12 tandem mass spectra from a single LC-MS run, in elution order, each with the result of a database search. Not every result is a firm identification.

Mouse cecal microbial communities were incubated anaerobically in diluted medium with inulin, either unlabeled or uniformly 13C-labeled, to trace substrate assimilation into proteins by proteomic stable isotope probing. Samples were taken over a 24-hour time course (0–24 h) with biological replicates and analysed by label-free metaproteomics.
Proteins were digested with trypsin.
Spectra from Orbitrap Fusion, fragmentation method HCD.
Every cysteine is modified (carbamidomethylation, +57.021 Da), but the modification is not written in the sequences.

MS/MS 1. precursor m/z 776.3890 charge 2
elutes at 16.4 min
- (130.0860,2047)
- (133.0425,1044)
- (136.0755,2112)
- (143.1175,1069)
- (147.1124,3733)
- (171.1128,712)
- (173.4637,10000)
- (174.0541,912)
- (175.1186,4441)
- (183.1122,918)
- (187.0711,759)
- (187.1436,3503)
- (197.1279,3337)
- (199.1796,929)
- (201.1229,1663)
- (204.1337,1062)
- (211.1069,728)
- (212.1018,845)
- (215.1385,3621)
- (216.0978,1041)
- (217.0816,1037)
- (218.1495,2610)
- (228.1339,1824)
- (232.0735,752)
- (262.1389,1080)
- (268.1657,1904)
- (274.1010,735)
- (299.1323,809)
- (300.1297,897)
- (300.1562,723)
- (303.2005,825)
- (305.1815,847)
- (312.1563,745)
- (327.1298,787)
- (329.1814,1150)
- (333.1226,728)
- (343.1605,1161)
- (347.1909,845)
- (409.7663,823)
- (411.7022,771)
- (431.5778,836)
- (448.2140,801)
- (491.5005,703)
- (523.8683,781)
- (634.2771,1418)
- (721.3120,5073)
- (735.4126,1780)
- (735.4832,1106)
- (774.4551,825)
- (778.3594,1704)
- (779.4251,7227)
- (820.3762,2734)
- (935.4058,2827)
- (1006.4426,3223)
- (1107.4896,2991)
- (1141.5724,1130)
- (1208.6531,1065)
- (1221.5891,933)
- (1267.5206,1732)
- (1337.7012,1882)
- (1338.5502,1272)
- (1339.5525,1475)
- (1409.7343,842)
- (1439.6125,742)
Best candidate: no confident match

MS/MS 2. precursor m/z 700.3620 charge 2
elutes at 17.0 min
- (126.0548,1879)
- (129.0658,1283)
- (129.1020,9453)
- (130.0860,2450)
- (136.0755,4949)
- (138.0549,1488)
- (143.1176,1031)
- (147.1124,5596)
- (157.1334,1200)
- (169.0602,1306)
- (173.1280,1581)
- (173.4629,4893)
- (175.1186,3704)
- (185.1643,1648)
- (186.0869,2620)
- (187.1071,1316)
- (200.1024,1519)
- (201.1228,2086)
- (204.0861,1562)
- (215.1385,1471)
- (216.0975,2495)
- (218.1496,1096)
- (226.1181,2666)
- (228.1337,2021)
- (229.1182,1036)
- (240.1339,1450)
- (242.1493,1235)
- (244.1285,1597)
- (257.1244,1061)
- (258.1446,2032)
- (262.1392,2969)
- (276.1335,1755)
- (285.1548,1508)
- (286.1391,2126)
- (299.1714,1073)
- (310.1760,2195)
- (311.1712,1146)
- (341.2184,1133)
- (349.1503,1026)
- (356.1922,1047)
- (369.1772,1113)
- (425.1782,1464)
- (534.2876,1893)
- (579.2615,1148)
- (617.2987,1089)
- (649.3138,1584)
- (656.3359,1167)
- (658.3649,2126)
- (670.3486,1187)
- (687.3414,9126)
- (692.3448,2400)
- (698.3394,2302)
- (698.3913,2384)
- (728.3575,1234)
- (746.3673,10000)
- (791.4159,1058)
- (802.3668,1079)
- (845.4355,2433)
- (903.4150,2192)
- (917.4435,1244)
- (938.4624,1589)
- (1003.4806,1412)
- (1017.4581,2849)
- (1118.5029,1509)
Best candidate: none found

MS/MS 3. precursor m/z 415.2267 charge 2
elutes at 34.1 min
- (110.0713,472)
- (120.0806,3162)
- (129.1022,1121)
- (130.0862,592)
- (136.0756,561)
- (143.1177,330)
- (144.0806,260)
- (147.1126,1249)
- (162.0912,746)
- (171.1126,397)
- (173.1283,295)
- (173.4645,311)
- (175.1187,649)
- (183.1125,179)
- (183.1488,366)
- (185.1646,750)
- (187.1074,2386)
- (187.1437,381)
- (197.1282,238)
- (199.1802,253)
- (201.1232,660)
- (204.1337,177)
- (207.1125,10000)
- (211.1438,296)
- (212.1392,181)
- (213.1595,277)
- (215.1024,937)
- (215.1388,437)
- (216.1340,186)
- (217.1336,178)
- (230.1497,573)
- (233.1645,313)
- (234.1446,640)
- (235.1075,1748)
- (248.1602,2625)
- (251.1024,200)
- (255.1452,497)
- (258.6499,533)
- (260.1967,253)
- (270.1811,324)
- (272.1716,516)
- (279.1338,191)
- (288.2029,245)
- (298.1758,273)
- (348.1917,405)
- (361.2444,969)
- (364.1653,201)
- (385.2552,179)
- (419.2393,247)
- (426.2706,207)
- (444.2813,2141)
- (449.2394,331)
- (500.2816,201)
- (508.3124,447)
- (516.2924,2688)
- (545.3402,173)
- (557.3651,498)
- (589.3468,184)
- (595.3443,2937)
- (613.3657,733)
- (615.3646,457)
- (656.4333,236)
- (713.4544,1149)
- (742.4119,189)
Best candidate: SFSFITK, good, 95%
Mods: none; Intensity explained: 54%
Peak annotations:
| m/z | ion |
|---|---|
| 120.0806 | imm F |
| 129.1022 | y1-H2O |
| 130.0862 | y1-NH3 |
| 147.1126 | y1 |
| 187.1437 | int(IT-CO) |
| 197.1282 | int(IT-H2O) |
| 207.1125 | a2 |
| 215.1388 | int(IT) |
| 230.1497 | y2-H2O |
| 235.1075 | b2 |
| 248.1602 | y2 |
| 298.1758 | y5++ |
| 348.1917 | int(SFI) |
| 361.2444 | y3 |
| 449.2394 | int(SFIT) |
| 508.3124 | y4 |
| 595.3443 | y5 |
| 742.4119 | y6 |

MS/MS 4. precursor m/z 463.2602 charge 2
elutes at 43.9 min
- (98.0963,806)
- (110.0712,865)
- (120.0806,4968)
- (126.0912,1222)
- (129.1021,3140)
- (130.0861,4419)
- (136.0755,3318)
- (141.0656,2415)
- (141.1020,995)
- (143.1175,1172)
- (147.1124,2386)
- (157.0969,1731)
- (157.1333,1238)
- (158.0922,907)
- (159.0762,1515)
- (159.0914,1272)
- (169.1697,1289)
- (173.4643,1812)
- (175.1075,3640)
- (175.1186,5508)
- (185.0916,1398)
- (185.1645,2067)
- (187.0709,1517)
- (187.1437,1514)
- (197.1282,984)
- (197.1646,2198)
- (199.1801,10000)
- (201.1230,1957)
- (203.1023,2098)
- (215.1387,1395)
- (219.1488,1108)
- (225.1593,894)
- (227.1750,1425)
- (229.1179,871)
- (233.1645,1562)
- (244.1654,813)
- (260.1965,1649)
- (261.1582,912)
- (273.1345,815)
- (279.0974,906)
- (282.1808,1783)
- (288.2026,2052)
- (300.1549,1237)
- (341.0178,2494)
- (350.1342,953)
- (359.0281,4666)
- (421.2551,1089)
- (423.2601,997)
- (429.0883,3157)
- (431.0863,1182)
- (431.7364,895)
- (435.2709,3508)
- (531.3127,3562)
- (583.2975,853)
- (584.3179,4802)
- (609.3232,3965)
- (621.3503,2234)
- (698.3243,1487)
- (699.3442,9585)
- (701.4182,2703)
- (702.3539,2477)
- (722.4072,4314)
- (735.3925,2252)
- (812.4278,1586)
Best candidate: LIDYFVR, good, 90%
Mods: none; Intensity explained: 30%
Peak annotations:
| m/z | ion |
|---|---|
| 120.0806 | imm F |
| 136.0755 | imm Y |
| 158.0922 | y1-NH3 |
| 175.1186 | y1 |
| 199.1801 | a2 |
| 227.1750 | b2 |
| 421.2551 | y3 |
| 584.3179 | y4 |
| 699.3442 | y5 |
| 812.4278 | y6 |

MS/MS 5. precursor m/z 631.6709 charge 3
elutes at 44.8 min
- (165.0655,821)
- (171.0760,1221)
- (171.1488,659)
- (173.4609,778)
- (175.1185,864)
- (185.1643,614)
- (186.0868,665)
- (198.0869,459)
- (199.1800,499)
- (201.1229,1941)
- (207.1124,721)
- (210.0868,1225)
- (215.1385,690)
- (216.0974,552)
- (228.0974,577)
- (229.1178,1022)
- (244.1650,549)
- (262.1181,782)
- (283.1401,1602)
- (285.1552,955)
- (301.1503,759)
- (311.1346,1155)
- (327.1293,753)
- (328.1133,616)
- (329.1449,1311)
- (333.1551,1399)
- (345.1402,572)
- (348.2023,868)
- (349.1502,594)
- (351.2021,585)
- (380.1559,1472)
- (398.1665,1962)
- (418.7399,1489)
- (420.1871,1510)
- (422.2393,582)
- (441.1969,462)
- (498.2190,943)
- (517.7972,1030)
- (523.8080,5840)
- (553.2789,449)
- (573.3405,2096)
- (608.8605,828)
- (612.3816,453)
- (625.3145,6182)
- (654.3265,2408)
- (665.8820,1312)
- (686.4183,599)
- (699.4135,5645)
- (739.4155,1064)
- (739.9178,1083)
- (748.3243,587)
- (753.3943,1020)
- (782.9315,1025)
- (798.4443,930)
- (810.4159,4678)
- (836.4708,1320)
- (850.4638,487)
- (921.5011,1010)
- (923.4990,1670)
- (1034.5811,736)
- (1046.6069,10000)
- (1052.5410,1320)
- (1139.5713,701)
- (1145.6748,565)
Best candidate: not identified

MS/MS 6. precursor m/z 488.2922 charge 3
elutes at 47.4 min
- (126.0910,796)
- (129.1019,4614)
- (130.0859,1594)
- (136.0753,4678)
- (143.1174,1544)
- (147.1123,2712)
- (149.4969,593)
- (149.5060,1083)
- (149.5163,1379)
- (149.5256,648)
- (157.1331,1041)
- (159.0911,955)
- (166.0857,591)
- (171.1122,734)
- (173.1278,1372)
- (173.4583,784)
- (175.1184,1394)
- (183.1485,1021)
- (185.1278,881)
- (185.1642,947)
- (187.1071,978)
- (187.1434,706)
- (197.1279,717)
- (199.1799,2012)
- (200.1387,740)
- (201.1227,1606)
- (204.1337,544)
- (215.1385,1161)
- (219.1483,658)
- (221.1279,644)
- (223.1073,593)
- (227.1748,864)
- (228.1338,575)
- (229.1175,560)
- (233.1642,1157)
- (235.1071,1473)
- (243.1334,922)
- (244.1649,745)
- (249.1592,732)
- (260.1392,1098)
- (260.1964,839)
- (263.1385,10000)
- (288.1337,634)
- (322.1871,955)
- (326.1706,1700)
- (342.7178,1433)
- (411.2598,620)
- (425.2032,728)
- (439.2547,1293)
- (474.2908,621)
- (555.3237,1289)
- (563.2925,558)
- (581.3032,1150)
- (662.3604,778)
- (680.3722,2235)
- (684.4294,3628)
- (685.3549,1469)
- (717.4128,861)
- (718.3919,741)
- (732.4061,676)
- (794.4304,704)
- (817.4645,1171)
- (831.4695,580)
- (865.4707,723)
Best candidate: unidentified

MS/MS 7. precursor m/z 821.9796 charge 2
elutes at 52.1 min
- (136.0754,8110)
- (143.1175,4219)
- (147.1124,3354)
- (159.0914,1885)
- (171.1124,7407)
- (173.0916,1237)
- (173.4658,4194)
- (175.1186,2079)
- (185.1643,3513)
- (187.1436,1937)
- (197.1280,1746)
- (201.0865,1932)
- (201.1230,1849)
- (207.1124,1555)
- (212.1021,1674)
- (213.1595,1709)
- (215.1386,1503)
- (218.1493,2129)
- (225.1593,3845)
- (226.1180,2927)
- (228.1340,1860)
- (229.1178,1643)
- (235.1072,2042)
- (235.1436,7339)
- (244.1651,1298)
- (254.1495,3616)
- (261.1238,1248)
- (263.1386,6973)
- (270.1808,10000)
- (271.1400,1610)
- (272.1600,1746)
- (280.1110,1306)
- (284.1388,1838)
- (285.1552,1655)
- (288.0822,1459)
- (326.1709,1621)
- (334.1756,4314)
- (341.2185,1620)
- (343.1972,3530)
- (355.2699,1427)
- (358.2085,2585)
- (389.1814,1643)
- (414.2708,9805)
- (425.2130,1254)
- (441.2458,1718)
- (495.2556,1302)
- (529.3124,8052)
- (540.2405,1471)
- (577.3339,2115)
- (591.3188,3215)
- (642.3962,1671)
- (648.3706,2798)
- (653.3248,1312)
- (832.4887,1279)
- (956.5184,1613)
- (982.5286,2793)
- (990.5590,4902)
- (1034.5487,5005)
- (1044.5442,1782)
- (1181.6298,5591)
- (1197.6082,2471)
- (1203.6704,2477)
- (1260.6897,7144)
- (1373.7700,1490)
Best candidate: VAVIGGGPGGLYAASLLK, fair, 80%
Peak annotations:
| m/z | ion |
|---|---|
| 136.0754 | imm Y |
| 143.1175 | a2 |
| 147.1124 | y1 |
| 171.1124 | b2 |
| 212.1021 | int(GGP) |
| 228.1340 | int(IGG) |
| 254.1495 | int(ASL-H2O) |
| 270.1808 | b3 |
| 272.1600 | int(ASL) |
| 285.1552 | int(IGGG) |
| 334.1756 | int(GLY) |
| 341.2185 | int(AVIG) |
| 343.1972 | int(AASL) |
| 355.2699 | y3-H2O |
| 1203.6704 | y13 |
| 1260.6897 | y14 |
| 1373.7700 | y15 |

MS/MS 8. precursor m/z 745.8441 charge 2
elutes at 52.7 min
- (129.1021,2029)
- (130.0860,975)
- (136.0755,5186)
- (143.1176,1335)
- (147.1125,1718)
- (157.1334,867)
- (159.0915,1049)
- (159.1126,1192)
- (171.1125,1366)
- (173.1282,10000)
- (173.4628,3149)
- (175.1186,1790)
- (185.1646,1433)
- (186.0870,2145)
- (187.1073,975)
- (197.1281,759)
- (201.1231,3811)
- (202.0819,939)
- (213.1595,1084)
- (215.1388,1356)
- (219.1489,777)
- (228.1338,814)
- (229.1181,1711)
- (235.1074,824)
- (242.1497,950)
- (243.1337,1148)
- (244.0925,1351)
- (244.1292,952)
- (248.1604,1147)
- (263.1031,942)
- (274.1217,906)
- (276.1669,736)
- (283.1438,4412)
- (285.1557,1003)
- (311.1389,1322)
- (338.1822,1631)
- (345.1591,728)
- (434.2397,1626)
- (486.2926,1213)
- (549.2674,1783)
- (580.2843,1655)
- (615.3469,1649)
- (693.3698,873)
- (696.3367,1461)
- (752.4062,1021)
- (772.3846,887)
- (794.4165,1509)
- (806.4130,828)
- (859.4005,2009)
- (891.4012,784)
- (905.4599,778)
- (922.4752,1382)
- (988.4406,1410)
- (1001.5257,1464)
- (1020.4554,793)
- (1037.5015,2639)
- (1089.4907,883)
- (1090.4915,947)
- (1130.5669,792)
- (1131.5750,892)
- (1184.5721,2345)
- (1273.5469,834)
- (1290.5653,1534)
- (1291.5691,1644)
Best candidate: VELEEYAGFDYR, fair, 70%
Peak annotations:
| m/z | ion |
|---|---|
| 136.0755 | imm Y |
| 175.1186 | y1 |
| 201.1231 | a2 |
| 229.1181 | b2 |
| 338.1822 | y2 |
| 891.4012 | b8 |

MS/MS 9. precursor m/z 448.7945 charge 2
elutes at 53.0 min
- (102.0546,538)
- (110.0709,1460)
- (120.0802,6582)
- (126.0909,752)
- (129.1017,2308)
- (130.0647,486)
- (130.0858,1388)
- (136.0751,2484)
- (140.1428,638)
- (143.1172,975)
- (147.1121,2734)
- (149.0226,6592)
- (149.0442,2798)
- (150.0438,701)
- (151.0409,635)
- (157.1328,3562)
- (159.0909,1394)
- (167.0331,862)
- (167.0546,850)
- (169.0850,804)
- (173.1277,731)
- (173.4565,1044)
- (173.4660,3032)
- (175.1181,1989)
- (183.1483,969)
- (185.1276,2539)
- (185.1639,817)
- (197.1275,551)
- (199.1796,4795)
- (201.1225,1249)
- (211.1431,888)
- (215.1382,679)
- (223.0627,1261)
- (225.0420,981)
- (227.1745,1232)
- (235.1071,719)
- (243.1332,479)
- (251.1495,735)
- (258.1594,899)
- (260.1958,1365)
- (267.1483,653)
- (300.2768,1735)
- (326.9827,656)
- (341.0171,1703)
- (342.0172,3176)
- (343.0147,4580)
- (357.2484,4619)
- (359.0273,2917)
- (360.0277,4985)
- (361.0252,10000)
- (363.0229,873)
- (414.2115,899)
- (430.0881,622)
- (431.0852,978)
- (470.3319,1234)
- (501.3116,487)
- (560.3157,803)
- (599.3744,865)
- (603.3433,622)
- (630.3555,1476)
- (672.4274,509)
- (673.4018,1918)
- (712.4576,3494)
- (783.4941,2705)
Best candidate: IALELPLK, firm, 98%
Mods: none; Intensity explained: 23%
Peak annotations:
| m/z | ion |
|---|---|
| 102.0546 | imm E |
| 129.1017 | y1-H2O |
| 130.0858 | y1-NH3 |
| 147.1121 | y1 |
| 157.1328 | a2 |
| 185.1276 | b2 |
| 260.1958 | y2 |
| 357.2484 | y3 |
| 470.3319 | y4 |
| 599.3744 | y5 |
| 712.4576 | y6 |
| 783.4941 | y7 |

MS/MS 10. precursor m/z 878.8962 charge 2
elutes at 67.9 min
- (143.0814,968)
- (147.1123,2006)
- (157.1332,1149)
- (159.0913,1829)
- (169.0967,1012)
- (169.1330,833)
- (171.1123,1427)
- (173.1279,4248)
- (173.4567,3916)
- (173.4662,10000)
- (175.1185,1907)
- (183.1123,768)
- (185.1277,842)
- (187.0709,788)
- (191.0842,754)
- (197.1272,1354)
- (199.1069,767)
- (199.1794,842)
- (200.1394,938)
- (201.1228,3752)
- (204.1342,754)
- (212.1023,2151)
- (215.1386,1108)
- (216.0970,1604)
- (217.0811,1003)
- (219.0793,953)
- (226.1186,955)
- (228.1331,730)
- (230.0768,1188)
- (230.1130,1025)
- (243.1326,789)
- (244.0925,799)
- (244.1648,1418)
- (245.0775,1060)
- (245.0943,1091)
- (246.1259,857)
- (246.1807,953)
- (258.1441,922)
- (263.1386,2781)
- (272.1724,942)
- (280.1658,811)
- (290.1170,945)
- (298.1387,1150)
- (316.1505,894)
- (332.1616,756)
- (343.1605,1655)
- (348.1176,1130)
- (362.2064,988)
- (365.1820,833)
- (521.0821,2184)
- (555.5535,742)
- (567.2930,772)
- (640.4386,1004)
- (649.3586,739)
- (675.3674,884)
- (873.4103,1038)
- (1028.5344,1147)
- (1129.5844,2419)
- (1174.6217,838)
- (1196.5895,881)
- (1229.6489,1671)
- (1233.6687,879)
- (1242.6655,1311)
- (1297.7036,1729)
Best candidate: not identified

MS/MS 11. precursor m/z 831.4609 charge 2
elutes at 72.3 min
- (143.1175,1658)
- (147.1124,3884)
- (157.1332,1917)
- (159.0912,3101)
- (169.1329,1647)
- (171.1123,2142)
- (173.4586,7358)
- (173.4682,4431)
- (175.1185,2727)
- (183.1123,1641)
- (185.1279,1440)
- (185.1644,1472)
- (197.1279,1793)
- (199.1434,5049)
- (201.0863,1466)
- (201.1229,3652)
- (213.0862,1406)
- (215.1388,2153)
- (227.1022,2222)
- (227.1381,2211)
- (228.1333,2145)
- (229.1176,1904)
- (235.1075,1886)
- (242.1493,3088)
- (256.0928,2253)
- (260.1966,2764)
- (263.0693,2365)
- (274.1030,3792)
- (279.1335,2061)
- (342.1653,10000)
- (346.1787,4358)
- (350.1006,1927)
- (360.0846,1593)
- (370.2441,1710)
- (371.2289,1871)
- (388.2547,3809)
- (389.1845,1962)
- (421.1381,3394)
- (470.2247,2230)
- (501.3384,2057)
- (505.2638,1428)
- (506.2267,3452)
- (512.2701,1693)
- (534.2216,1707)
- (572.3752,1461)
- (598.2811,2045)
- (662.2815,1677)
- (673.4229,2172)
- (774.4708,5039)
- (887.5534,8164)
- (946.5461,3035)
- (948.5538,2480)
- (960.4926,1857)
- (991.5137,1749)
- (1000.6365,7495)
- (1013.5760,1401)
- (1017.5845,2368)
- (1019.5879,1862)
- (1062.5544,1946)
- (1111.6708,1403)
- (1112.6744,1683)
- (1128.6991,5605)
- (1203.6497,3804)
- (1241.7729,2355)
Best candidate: none found

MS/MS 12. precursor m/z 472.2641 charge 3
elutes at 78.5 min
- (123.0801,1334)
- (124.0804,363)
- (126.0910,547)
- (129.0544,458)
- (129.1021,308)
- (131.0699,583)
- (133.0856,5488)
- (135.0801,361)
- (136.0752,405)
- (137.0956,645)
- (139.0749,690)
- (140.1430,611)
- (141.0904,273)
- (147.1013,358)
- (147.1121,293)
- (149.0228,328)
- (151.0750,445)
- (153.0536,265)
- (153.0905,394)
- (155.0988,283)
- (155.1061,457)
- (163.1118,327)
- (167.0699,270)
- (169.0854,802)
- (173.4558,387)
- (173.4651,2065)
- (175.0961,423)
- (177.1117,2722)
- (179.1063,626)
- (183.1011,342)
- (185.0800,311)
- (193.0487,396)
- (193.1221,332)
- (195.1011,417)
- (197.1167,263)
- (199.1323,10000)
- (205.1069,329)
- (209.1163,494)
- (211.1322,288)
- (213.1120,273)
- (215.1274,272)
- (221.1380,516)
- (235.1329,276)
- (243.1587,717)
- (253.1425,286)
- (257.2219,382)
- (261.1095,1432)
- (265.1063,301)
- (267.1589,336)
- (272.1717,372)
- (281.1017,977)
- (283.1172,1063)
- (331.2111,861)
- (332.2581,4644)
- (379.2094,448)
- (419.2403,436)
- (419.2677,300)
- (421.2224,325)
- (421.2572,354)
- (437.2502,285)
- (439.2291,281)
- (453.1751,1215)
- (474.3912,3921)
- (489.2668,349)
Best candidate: unassigned